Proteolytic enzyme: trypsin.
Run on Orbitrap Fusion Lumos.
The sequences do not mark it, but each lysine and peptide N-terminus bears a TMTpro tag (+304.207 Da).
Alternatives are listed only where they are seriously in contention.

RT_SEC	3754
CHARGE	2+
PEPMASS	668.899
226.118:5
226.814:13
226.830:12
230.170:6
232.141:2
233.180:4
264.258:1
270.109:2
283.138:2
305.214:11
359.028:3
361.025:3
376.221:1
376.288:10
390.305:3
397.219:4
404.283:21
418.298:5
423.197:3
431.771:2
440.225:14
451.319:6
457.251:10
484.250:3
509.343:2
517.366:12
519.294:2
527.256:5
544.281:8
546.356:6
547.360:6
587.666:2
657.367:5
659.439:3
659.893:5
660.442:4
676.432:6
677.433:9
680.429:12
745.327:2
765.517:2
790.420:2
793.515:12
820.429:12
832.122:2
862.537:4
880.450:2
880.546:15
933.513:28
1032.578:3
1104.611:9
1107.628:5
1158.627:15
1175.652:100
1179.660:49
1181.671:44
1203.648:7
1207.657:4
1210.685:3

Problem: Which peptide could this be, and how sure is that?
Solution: VIYLSPQGR (very strong, 99%)

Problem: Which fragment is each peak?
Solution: y2 at 232.141 | int(PQG) at 283.138 | tag ion at 305.214 | a1 at 376.288 | b1 at 404.283 | y4-NH3 at 440.225 | y4 at 457.251 | b2 at 517.366 | y5-NH3 at 527.256 | y5 at 544.281 | y6 at 657.367 | precursor-H2O^2+ at 659.893 | b3 at 680.429 | a4 at 765.517 | b4 at 793.515 | y7 at 820.429 | b5-H2O at 862.537 | b5 at 880.546 | y8 at 933.513